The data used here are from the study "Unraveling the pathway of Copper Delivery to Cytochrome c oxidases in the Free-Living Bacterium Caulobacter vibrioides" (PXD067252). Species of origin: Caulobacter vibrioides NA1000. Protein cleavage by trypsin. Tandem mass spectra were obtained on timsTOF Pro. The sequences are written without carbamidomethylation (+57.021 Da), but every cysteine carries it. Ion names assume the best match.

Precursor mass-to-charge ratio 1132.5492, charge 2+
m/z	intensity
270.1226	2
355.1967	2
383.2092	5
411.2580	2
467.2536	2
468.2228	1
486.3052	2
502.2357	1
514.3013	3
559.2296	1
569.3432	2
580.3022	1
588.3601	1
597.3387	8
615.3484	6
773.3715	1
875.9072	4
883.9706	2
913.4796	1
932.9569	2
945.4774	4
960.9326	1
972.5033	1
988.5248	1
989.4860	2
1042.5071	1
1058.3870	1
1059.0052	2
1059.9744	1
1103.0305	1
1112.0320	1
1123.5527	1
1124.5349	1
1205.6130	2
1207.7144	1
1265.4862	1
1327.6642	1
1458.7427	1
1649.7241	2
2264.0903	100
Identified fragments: 945.4774 (y9), 1649.7241 (y15), 875.9072 (y16(2+) +T), 514.3013 (b4), 615.3484 (b5 +T), 988.5248 (b8 +PFE), 1042.5071 (y10-H2O), 270.1226 (b2-H2O), 383.2092 (b3-H2O), 597.3387 (b5-H2O), 486.3052 (a4), 1123.5527 (prec-H2O(2+)), 2264.0903 (prec)
Best candidate: WTILTPFESEDDHYAAAVAK
Confidence in the match: 0.60
Observed mass: 2263.084 Da